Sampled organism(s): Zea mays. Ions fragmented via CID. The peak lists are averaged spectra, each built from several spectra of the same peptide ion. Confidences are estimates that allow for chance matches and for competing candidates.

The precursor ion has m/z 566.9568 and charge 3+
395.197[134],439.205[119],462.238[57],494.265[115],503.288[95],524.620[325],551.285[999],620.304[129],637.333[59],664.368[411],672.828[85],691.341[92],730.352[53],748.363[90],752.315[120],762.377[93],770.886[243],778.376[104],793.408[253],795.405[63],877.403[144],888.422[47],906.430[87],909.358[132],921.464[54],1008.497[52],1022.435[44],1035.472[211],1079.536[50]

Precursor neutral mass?
Mass (neutral) 1697.849 Da, computed as (m/z − 1.00728) × 3.

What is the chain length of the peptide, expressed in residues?
Number of residues: 16.

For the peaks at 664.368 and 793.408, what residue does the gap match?
Observed difference: 129.040. Matching residue: glutamate (E). Residue mass: 129.043.

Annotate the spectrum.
{"395.20": "y3+", "462.24": "internal-PVHQ", "494.27": "y4+", "551.29": "y5+", "620.30": "b6+", "664.37": "y6+", "672.83": "y12++", "691.34": "b7+", "762.38": "y14-NH3++", "770.89": "y14++", "778.38": "b8+", "793.41": "y7+", "888.42": "b9-H2O+", "906.43": "b9+", "921.46": "y8+", "1008.50": "y9+", "1035.47": "b10+", "1079.54": "y10+"}

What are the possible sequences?
1) SAPVHQASQEIGVYGR [99%]

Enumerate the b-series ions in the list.
b6, b7, b8, b9 and b10.